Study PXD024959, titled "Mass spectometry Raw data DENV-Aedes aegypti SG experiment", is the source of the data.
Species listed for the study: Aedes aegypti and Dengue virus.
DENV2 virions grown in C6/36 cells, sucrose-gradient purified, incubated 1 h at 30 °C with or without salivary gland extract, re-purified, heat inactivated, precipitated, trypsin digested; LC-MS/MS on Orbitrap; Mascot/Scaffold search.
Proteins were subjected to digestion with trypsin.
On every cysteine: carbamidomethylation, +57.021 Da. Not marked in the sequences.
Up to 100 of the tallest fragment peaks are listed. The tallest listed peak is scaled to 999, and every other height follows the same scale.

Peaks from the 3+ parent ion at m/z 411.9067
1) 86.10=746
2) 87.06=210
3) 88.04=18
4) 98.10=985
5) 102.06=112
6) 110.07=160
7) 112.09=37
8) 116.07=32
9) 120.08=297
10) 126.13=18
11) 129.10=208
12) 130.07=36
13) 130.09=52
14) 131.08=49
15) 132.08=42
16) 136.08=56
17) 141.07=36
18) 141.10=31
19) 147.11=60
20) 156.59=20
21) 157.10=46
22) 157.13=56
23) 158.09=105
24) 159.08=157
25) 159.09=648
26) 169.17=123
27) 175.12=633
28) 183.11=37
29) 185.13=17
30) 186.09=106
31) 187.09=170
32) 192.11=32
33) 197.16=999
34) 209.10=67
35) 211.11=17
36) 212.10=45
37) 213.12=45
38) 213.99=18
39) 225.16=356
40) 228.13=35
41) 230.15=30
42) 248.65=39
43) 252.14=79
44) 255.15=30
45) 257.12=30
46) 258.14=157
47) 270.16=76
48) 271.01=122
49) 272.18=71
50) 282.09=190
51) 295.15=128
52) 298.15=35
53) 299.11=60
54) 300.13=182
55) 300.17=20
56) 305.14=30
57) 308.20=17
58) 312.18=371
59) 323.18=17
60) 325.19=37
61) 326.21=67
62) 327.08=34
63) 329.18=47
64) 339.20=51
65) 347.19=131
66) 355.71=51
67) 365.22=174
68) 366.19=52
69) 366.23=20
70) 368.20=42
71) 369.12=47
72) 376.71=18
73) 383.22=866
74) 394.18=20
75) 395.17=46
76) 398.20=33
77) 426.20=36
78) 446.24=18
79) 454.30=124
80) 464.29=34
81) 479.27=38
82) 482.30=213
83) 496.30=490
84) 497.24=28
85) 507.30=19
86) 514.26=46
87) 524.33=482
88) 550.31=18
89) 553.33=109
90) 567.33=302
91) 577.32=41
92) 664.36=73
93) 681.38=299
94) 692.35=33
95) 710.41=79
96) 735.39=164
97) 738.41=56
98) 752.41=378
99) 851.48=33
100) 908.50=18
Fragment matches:
m/z 175.12: y1 +R
m/z 312.18: y2 +H
m/z 156.59: y2++
m/z 383.22: y3 +A
m/z 192.11: y3++
m/z 496.30: y4 +L
m/z 248.65: y4++
m/z 567.33: y5 +A
m/z 681.38: y6 +N
m/z 752.41: y7 +A
m/z 376.71: y7++
m/z 851.48: y8 +V
m/z 908.50: y9 +G
m/z 225.16: b2 +[Delta:H(2)C(2)]-VV
m/z 326.21: b3 +T
m/z 482.30: b5 +GV
m/z 553.33: b6 +A
m/z 738.41: b8 +NA
m/z 158.09: y1-NH3
m/z 295.15: y2-NH3
m/z 366.19: y3-NH3
m/z 479.27: y4-NH3
m/z 550.31: y5-NH3
m/z 664.36: y6-NH3
m/z 735.39: y7-NH3
m/z 368.20: y7-NH3++
m/z 446.24: y9-NH3++
m/z 308.20: b3-H2O
m/z 365.22: b4-H2O
m/z 464.29: b5-H2O
m/z 98.10: a1
m/z 197.16: a2
m/z 454.30: a5
m/z 129.10: int(GV-CO)
m/z 131.08: int(TG-CO)
m/z 141.07: int(TG-H2O)
m/z 157.10: int(GV)
m/z 157.13: int(AL-CO)
m/z 159.08: int(TG)
m/z 185.13: int(AL)
m/z 186.09: int(AN)
m/z 209.10: int(AH)
m/z 228.13: int(GVA)
m/z 257.12: int(ANA)
m/z 258.14: int(VTG)
m/z 329.18: int(TGVA)
m/z 86.10: Imm-L/I
m/z 87.06: Imm-N
m/z 110.07: Imm-H
m/z 112.09: Imm-R-NH3
Best candidate: [Delta:H(2)C(2)]-VVTGVANALAHR [high]
Mods: an acetaldehyde adduct on the N-terminus | Theoretical neutral mass: 1232.6990 Da | Share of listed intensity explained: 70% | Cleavages seen: 10 of 11 | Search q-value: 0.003 | From protein: Hemoglobin fetal subunit beta (P02081) | Protein positions: 132-143 | Taxon: Bos taurus | Neutral mass: 1232.698 Da